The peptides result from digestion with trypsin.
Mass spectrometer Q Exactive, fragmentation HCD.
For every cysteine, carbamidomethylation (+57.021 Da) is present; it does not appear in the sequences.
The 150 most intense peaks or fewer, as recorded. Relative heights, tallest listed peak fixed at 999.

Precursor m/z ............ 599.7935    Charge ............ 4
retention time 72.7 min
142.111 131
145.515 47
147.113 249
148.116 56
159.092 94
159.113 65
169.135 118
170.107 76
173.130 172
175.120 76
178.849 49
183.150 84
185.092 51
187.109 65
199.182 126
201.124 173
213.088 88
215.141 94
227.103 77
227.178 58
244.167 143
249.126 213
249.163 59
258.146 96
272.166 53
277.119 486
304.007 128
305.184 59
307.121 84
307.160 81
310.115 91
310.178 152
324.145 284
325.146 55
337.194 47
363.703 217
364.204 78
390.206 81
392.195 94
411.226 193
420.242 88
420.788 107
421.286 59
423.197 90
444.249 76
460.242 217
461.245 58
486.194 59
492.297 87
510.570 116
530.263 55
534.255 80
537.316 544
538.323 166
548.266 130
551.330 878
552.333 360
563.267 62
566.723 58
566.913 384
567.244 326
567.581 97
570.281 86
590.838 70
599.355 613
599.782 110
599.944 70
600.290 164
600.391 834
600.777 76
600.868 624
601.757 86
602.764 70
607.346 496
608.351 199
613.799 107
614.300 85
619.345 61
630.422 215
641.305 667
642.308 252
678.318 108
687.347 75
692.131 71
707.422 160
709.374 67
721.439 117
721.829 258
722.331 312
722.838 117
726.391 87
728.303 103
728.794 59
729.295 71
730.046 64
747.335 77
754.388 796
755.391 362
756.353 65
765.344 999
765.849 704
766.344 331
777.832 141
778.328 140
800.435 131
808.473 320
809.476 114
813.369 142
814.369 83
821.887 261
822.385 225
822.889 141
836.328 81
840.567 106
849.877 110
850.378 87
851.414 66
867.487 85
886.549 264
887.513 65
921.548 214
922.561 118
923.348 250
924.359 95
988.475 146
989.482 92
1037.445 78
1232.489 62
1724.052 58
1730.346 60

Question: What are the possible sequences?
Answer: GDHLFALLSSETHHEDPVTYK (0.99)

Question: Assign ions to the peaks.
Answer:
147.113  y1
148.116  y1 iso1
310.115  b3
310.178  y2
411.226  y3
423.197  b4
510.570  y13³⁺
548.266  y14³⁺
563.267  y9²⁺
607.346  y5
608.351  y5 iso1
613.799  y10²⁺
614.300  y10²⁺ iso1
641.305  b6
642.308  b6 iso1
678.318  y11²⁺
721.829  y12²⁺
722.331  y12²⁺ iso1
722.838  y12²⁺ iso2
726.391  a7
754.388  b7
755.391  b7 iso1
756.353  y13-H2O²⁺
765.344  y13²⁺
765.849  y13²⁺ iso1
766.344  y13²⁺ iso2
813.369  y14-NH3²⁺
821.887  y14²⁺
822.385  y14²⁺ iso1
822.889  y14²⁺ iso2
851.414  y7
867.487  b8
988.475  y8
989.482  y8 iso1

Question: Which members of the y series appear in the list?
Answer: y1, y2, y3, y5, y7, y8, y9, y10, y11, y12, y13 and y14.

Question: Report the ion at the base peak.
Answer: You are looking at y13²⁺ at m/z 765.344, which corresponds to the last 13 residues (SSETHHEDPVTYK), charge 2+.

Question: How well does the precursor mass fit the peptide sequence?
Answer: Calculation gives m/z 599.7934, hence an error of +0.2 ppm.

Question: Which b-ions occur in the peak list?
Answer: b3, b4, b6, b7 and b8.